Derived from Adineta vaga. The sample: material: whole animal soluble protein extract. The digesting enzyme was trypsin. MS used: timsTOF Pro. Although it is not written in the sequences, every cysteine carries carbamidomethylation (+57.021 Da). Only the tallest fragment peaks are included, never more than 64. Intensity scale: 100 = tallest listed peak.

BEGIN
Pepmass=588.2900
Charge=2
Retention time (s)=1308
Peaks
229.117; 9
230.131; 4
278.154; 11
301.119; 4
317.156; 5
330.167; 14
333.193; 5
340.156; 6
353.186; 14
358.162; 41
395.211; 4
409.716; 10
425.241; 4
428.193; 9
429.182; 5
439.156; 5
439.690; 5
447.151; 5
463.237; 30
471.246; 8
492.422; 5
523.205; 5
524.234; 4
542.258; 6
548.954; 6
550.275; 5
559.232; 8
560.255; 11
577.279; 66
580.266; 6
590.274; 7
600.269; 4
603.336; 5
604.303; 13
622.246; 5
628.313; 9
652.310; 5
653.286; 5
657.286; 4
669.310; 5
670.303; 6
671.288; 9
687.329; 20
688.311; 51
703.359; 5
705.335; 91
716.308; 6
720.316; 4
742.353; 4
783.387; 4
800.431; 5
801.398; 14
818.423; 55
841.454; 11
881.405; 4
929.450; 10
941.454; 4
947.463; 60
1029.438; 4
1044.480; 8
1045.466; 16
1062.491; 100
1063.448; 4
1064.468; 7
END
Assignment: IDEIQNGQMK, probability 0.99
Modifications: none
Chemical formula: C48H82N14O18S
Precursor error: +0.2 ppm
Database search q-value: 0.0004
Observed mass: 1174.565 Da
Order taken from the database: G7-Q8, M9-K10
Assignments:
ion	m/z
y2	278.154
y4	463.237
y5	577.279
y6	705.335
y7	818.423
y7^2	409.716
y8	947.463
y9	1062.491
b2	229.117
b3	358.162
b4	471.246
y5-17	560.255
y6-17	688.311
y7-17	801.398
y8-18	929.450
y9-18	1044.480
y9-17	1045.466
b3-18	340.156
b8-17	881.405
a3	330.167
internal QNGQ	428.193